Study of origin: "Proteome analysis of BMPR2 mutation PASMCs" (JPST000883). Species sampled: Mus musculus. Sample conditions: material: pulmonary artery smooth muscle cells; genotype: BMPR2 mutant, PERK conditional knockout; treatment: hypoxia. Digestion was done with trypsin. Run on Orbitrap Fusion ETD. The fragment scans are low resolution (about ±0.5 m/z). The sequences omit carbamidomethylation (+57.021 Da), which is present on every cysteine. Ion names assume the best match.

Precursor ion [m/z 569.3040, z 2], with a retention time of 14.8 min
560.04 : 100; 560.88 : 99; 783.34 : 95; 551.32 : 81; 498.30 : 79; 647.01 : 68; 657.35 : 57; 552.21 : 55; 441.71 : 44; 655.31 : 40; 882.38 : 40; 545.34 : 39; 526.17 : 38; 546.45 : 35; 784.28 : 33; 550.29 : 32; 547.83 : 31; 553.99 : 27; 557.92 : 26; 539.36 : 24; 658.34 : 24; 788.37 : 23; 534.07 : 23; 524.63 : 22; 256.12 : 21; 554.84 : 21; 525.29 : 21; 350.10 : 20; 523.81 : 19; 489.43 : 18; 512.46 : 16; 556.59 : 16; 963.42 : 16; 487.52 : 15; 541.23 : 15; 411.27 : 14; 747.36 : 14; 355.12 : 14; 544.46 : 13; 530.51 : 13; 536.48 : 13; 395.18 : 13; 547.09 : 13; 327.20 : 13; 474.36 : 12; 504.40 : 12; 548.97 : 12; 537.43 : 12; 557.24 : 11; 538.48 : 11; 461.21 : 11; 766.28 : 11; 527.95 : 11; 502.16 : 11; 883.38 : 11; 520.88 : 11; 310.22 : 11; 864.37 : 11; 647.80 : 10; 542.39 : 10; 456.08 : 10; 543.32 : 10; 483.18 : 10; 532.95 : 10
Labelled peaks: y3 411.27, y4 526.17, y5 655.31, y6 783.34, y7 882.38, y7²⁺ 441.71, y8²⁺ 498.30, b3 256.12, b4 355.12, b5 483.18, b8 864.37, b9 963.42, y6-NH3 766.28, a4 327.20, p-H2O²⁺ 560.04, y6 isotope 784.28, y7 isotope 883.38
Best hit: AALVQEDHVR
Conf.: 99%
Other contenders: none
PTMs: none; Chemical formula: C48H80N16O16; Monoisotopic mass: 1136.5938 Da; Precursor error: -0.3 ppm; Intensity explained: 35%; Bond coverage: 8 of 9; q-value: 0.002; Protein match: Macrophage-expressed gene 1 protein (Mpeg1, A1L314); Species: Mus musculus